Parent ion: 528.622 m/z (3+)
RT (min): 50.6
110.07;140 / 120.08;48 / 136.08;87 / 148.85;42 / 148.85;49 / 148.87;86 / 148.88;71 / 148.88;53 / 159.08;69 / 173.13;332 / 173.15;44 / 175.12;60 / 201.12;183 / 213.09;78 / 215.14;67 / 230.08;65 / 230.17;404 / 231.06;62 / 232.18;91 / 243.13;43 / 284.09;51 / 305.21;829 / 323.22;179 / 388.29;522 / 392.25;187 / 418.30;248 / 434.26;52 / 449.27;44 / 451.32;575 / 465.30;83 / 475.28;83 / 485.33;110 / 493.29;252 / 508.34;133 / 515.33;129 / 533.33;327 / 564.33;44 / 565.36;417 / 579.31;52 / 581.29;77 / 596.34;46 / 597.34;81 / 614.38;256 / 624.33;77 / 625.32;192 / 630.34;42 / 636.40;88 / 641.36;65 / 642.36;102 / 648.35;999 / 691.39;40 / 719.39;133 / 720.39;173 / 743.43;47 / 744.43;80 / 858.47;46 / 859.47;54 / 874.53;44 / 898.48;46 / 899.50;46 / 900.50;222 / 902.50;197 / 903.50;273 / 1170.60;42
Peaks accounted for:
y1 +K(tmtpro)	451.32
y2 +G	508.34
y3 +G	565.36
y4 +A	636.40
b1 +(tmtpro)-L	418.30
b2 +D	533.33
b3 +D	648.35
b4 +A	719.39
b3-H2O	630.34
a4	691.39
intact tag	305.21
Call: (tmtpro)-LDDANDAGGK(tmtpro) - very strong
PTMs: a TMTpro tag on the N-terminus and a TMTpro tag on K10
Matched intensity: 39%
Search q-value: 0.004
Organism: Mus musculus
Order not fixed by the main ion series: N5-D6

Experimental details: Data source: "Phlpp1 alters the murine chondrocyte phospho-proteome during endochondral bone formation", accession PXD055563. The sample was taken from Mus musculus. Recorded for this sample: material: chondrocytes; extract: total protein (unenriched); fraction: 07. The digesting enzyme was trypsin. Instrument of acquisition: Orbitrap Fusion Lumos.